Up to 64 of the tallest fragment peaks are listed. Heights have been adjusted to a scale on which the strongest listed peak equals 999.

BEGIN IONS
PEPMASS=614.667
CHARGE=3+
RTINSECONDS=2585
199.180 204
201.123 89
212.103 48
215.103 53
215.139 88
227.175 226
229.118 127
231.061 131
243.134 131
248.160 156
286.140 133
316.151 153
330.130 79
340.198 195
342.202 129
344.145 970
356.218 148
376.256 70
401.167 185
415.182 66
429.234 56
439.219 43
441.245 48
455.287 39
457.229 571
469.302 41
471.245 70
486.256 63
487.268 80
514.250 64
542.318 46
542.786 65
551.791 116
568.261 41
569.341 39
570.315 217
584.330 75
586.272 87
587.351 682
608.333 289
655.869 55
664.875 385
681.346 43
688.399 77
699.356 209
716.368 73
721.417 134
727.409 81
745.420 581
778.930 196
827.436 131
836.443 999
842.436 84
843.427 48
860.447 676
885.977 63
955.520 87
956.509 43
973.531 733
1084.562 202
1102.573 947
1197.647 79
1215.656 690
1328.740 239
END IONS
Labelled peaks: y2+ +TK = 248.160; y3+ +K = 376.256; y5+ +PN = 587.351; y6+ +T = 688.399; y7+ +G = 745.420; y8+ +D = 860.447; y9+ +L = 973.531; y9++ = 487.268; y10+ +E = 1102.573; y10++ = 551.791; y11+ +L = 1215.656; y11++ = 608.333; y12+ +L = 1328.740; y12++ = 664.875; y13++ +I = 721.417; y14++ +D = 778.930; y15++ +D = 836.443; y16++ +V = 885.977; b3+ +AVD = 286.140; b4+ +D = 401.167; b5+ +I = 514.250; y5-H2O+ = 569.341; y7-H2O+ = 727.409; y8-H2O+ = 842.436; y8-NH3+ = 843.427; y9-H2O+ = 955.520; y9-NH3+ = 956.509; y10-H2O+ = 1084.562; y10-H2O++ = 542.786; y11-H2O+ = 1197.647; y12-H2O++ = 655.869; y15-H2O++ = 827.436; a5+ = 486.256; int(IL-CO) = 199.180; int(DI-CO) = 201.123; int(PN) = 212.103; int(VD) = 215.103; int(LE-CO) = 215.139; int(IL) = 227.175; int(DI) = 229.118; int(DD) = 231.061; int(LE) = 243.134; int(VDD) = 330.130; int(PNK) = 340.198; int(DIL) = 342.202; int(DDI) = 344.145; int(LLE) = 356.218; int(ELDG) = 415.182; int(TPNK) = 441.245; int(DILL) = 455.287; int(DDIL) = 457.229; int(ILLE) = 469.302; int(LELD) = 471.245
First choice: AVDDILLELDGTPNKTK (high, 99%)
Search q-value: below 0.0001
Source protein: Enolase (CTHT_0067300, G0SGR6)
Location: 89-105
Protein's organism: Chaetomium thermophilum
Precursor neutral mass: 1840.979 Da
Residues the ladder does not order: P13-N14, T16-K17

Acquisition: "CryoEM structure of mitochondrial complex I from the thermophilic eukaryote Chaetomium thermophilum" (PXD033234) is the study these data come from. This one is from Thermochaetoides thermophila. Experimental condition: material: purified mitochondrial complex I. Digest: trypsin. Fragmentation: HCD; instrument: Orbitrap Fusion Lumos.